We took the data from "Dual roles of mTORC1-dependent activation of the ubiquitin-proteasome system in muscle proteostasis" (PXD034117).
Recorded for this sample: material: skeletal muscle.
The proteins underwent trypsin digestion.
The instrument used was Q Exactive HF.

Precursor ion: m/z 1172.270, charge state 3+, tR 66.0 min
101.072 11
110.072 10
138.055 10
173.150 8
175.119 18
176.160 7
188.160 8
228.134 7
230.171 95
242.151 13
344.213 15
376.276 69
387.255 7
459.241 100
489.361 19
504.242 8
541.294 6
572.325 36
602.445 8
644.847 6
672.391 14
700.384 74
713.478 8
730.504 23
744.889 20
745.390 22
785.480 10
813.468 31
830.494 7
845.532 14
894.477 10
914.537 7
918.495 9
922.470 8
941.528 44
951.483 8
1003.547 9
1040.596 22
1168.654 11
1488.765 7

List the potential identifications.
[+229.1629]-NDLQLQVQAEQDNLADAEERC[+57.0215]DQLIK[+229.1629]
ID confidence: 0.99

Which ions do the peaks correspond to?
376.276  y1+ +K[+229.1629]
489.361  y2+ +I
602.445  y3+ +L
730.504  y4+ +Q
845.532  y5+ +D
344.213  b1+ +[+229.1629]-N
459.241  b2+ +D
572.325  b3+ +L
700.384  b4+ +Q
813.468  b5+ +L
941.528  b6+ +Q
1040.596  b7+ +V
1168.654  b8+ +Q
713.478  y4-NH3+
672.391  a4+
228.134  int. QV
242.151  int. LQ
101.072  imm(Q)
230.171  intact tag